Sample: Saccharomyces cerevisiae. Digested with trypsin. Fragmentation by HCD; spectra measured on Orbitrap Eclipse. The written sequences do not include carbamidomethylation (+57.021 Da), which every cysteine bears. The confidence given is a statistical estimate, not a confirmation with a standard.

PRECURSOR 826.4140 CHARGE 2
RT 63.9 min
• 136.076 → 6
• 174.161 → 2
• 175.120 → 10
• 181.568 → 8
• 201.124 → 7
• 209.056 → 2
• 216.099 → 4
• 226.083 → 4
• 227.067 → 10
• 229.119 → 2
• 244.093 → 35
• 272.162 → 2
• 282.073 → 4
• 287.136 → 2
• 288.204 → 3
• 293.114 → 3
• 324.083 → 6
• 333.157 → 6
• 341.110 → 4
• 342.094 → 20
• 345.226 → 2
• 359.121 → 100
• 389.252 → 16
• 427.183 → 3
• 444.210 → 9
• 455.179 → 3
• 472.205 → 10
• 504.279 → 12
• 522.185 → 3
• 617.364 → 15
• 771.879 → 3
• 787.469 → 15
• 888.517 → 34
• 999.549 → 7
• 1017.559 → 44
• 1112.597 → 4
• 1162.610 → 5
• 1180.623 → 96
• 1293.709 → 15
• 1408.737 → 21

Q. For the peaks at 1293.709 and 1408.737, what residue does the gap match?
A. Subtraction gives 115.028, which matches the residue mass of aspartate (D) (115.027).

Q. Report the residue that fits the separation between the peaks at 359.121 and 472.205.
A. The gap comes to 113.084. The residue that fits is leucine or isoleucine (L/I), residue mass 113.084.

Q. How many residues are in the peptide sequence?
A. Its length is 13 residues.

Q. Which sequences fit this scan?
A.
1) DQDIYETK[+42.0106]LDTLR: 99%

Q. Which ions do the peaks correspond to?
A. 175.120 is y1, 288.204 is y2, 389.252 is y3, 504.279 is y4, 617.364 is y5, 787.469 is y6, 888.517 is y7, 1017.559 is y8, 1180.623 is y9, 1293.709 is y10, 1408.737 is y11, 244.093 is b2, 359.121 is b3, 472.205 is b4, 999.549 is y8-H2O, 1162.610 is y9-H2O, 226.083 is b2-H2O, 227.067 is b2-NH3, 341.110 is b3-H2O, 342.094 is b3-NH3, 455.179 is b4-NH3, 216.099 is a2, 444.210 is a4, 201.124 is internal DI-CO, 229.119 is internal DI, 272.162 is internal TK[+42.0106], 293.114 is internal YE, 136.076 is immonium Y

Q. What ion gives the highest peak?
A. The ion observed at m/z 359.121 is b3. It represents the first 3 residues (DQD), charge 1+.

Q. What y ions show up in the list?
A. y1, y2, y3, y4, y5, y6, y7, y8, y9, y10 and y11.